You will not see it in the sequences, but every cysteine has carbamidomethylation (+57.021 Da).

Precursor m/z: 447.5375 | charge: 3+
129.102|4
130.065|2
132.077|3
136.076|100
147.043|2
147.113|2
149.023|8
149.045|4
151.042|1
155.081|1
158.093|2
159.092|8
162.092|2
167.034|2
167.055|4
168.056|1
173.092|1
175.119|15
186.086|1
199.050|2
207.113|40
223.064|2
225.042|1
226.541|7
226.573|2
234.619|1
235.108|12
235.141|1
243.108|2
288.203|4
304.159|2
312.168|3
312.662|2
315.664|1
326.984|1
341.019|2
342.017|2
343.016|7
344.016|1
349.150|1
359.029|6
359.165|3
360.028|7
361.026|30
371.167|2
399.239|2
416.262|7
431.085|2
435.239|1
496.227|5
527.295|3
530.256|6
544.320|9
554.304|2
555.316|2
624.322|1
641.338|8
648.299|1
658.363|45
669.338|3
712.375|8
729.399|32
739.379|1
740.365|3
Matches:
  RSDHWEPEER [0.90]
Mods: none | Precursor error: +0.1 ppm | Intensity explained: 9% | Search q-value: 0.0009 | From protein: RRM domain-containing protein (FOMPIDRAFT_91510, S8F9I7) | Protein positions: 64-73 | Measured neutral mass: 1339.591 Da
Fragment assignments: 175.119 = y1; 304.159 = y2; 530.256 = y4; 359.165 = b3; 496.227 = b4; 158.093 = y1-NH3; 159.092 = imm W
Likely interfering peptide: YANQQLR (2+), giving 235.108 = b2; 288.203 = y2; 349.150 = b3; 416.262 = y3; 544.320 = y4; 658.363 = y5; 729.399 = y6

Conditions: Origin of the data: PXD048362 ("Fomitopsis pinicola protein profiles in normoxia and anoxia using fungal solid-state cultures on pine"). Sample: Fomitopsis pinicola. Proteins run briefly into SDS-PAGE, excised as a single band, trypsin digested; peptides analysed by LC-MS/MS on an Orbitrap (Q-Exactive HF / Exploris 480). The protease here was trypsin. Spectra were acquired on Orbitrap Exploris 480.